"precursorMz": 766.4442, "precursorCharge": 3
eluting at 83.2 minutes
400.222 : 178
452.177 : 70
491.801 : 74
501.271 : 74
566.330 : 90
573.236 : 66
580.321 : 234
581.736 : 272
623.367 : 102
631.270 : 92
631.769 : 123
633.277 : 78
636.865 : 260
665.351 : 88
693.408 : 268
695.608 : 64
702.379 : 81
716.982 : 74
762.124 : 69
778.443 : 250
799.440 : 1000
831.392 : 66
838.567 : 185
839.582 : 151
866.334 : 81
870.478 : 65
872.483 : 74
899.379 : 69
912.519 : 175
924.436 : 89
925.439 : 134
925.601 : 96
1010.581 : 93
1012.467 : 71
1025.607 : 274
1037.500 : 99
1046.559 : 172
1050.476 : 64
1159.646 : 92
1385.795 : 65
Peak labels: 400.222 is y8++, 580.321 is b11++, 636.865 is b12++, 665.351 is b6+, 693.408 is b13++, 702.379 is y7+, 778.443 is b7+, 799.440 is y8+, 912.519 is y9+, 1025.607 is y10+, 1046.559 is b10+, 1159.646 is b11+, 1385.795 is b13+
Putative peptide: HVSILDLPGNILIIPQATLGGR (fairly confident)
Backbone bonds with an ion: 8 of 21; Protein: D-aminoacyl-tRNA deacylase 2 (DTD2, Q96FN9); Observed mass: 2296.311 Da; Stretches of unproven order: H1-D6, P8-N10, Q16-R22

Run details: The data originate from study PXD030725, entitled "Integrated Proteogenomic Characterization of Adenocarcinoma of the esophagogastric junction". The sample is from Homo sapiens. The sample: material: esophagogastric junction tissue. Proteins were subjected to digestion with trypsin. Analysis was carried out on autoflex.